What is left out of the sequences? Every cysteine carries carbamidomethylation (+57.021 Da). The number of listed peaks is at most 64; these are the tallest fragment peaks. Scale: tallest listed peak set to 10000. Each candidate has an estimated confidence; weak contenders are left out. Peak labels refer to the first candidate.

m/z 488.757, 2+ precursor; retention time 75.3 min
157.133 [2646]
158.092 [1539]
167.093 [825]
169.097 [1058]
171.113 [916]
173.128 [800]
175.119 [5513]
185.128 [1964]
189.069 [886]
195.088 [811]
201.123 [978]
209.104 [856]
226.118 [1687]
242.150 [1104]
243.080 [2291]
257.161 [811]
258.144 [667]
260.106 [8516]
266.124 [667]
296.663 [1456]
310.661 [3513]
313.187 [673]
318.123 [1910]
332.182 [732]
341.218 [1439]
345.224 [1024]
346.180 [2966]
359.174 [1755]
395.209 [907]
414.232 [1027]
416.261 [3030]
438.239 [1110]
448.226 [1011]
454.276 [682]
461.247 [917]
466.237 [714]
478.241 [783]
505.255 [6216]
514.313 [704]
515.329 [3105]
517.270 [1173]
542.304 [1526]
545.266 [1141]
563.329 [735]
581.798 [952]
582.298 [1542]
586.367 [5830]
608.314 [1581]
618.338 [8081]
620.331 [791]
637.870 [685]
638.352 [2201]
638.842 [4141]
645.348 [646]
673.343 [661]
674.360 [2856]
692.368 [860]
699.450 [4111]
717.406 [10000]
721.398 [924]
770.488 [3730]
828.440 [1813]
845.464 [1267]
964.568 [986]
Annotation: 158.092 y1-NH3, 175.119 y1, 243.080 b2-NH3, 260.106 b2, 318.123 y2-NH3, 341.218 int(QVL), 359.174 b3, 505.255 y4, 618.338 y5, 717.406 y6, 828.440 y7-NH3, 845.464 y7
Best match: MQVLGLCR
Reliability: 99%
Modifications: only the fixed ones
Bond coverage: 5 of 7
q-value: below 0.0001
Source protein: Rhamnosyl transferase (SPO3503, Q5LMR0)
Location: 1-8
Apparently also in the isolation window: APQSLGHALAVAAVR (3+), giving 169.097 b2, 345.224 y3, 416.261 y4, 515.329 y5, 586.367 y6, 699.450 y7, 770.488 y8, 964.568 y10

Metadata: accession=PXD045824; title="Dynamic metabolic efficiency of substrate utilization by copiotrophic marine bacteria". Species listed for the study: Alteromonas macleodii and Ruegeria pomeroyi DSS-3. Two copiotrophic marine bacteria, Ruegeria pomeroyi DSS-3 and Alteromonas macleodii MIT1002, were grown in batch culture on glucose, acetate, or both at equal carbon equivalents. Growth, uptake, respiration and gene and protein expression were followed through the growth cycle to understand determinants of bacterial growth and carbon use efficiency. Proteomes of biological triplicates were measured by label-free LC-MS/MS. For digestion, trypsin was used. Recorded on Orbitrap Fusion.